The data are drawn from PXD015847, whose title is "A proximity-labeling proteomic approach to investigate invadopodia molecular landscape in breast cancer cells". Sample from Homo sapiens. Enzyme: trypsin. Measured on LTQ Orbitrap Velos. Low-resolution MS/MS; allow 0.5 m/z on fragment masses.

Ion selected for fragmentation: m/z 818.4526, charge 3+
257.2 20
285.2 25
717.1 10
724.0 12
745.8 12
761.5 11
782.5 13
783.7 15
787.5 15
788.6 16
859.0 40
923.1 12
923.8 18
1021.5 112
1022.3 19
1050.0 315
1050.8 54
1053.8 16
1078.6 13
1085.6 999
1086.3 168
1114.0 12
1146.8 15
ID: (cam)-NLAGPVEIIGNIM(ox)EISNLLNKK
Assignment confidence: 35%
Also possible: another sequence or form (prob. 65%)
Measured neutral mass: 2452.336 Da
Annotation:
285.2  b2
859.0  y15^2+
1021.5  b10
1022.3  b10 isotope
1050.0  y19^2+
1085.6  y20^2+